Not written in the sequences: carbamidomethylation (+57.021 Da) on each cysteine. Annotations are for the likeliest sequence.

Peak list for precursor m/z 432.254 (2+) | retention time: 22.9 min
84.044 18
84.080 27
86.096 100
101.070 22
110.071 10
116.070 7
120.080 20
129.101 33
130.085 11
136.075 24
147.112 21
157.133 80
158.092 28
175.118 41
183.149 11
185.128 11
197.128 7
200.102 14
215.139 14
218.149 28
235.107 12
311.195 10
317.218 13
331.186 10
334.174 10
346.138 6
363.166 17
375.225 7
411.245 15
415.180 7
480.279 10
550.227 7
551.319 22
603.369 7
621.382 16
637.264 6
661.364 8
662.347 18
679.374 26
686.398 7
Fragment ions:
147.112,y(1) +K
218.149,y(2) +A
317.218,y(3) +V
480.279,y(4) +Y
551.319,y(5) +A
679.374,y(6) +Q
185.128,b(2) +AL
129.101,y(1)-H2O
130.085,y(1)-NH3
662.347,y(6)-NH3
157.133,a(2)
200.102,internal QA
235.107,internal AY
334.174,internal AYV
363.166,internal QAY
84.044,immonium Q-NH3
84.080,immonium K-NH3
86.096,immonium L/I
101.070,immonium Q
136.075,immonium Y
Call: ALQAYVAK (confidence 0.99)
Monoisotopic mass: 862.4913 Da; Explained intensity: 68%; Cleavages seen: 6 of 7; Protein match: 26S proteasome regulatory subunit (TGME49_228210, S8G6I9); Taxon: Toxoplasma gondii; Precursor neutral mass: 862.493 Da; Order not fixed by the main ion series: A1-L2

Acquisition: This sample is of Toxoplasma gondii ME49 origin. Sample conditions: strain: ME49; extract: in-gel tryptic digest. Digest: trypsin. Note that the instrument was Orbitrap Eclipse.